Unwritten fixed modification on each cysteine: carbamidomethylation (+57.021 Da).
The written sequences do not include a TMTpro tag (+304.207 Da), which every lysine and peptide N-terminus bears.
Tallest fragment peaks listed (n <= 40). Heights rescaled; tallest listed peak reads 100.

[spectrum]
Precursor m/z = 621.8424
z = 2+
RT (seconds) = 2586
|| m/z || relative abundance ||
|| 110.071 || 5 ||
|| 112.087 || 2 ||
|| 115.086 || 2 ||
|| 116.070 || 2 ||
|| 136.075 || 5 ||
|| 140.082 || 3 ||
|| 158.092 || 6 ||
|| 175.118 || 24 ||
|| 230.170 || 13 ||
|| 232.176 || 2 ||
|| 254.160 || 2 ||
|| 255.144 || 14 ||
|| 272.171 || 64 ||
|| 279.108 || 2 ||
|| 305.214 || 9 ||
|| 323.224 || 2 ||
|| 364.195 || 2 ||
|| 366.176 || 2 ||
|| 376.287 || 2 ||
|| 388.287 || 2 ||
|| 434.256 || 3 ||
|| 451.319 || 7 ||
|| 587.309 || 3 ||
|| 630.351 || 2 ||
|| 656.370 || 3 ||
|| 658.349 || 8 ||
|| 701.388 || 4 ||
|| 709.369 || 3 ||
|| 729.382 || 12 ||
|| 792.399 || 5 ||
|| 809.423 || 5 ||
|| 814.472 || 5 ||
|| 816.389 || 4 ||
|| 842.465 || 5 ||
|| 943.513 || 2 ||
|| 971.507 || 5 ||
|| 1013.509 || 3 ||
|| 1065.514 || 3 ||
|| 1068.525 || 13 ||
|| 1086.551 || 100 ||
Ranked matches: {"EH[Oxidation]AALEPR": "90%"}
Modified residues: oxidation on H2; Chemical formula: C47[13C]7H88N14[15N]2O17; Precursor mass error: +1.1 ppm; Explained intensity: 52%; Bond coverage: 7 of 7; Measured neutral mass: 1241.670 Da; Residues the ladder does not order: none
Marked peaks:
272.171,y2
175.118,y1
255.144,y2-NH3
729.382,b4
305.214,intact tag
658.349,b3
158.092,y1-NH3
971.507,b6
792.399,y7-NH3
809.423,y7
110.071,imm. H
814.472,a5
842.465,b5
701.388,a4
434.256,b1
656.370,y6
587.309,b2
630.351,a3
254.160,y2-H2O
943.513,a6
112.087,imm. R-NH3

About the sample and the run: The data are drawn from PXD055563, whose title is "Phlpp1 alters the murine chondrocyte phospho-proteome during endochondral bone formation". The sample material stems from Mus musculus. Experimental condition: material: chondrocytes; extract: total protein (unenriched); fraction: 12. The digesting enzyme was trypsin. Instrument used: Orbitrap Fusion Lumos.